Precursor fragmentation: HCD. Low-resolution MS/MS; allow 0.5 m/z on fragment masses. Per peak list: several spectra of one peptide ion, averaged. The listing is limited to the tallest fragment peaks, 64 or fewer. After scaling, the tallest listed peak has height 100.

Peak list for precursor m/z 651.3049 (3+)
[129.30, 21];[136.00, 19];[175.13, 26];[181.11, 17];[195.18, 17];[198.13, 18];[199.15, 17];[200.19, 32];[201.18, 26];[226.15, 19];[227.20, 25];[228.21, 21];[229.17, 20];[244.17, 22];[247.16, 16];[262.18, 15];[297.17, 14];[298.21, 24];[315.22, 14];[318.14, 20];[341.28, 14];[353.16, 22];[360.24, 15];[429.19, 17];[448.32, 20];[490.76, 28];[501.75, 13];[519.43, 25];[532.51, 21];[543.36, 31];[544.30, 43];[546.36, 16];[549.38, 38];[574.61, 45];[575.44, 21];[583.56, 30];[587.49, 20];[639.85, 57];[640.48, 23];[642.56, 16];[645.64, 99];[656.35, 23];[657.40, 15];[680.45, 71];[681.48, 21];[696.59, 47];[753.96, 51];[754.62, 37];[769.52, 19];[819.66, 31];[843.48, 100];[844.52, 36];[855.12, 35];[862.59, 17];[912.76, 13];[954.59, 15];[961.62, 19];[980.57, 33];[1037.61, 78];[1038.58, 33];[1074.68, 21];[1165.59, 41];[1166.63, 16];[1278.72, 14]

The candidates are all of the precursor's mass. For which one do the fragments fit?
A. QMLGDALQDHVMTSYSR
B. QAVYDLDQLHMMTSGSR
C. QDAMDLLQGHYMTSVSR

C.

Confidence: near certain
Labelled peaks: y1 +R (175.13); y2 +S (262.18); y4 +SV (448.32); y5 +T (549.38); y6 +M (680.45); y7 +Y (843.48); y8 +H (980.57); y8++ (490.76); y9 +G (1037.61); y9++ (519.43); y10 +Q (1165.59); y10++ (583.56); y11 +L (1278.72); y11++ (639.85); y12++ +L (696.59); y13++ +D (753.96); y14++ +M (819.66); y15++ +A (855.12); y16++ +D (912.76); b2 +QD (244.17); b3 +A (315.22); b2-H2O (226.15); b2-NH3 (227.20); b3-H2O (297.17); b3-NH3 (298.21); b4-NH3 (429.19); b6-H2O (656.35); b7-H2O (769.52); b10-H2O++ (546.36); prec-H2O+++ (645.64); imm. Y (136.00); y6 isotope (681.48); y7 isotope (844.52); y9 isotope (1038.58); y10 isotope (1166.63)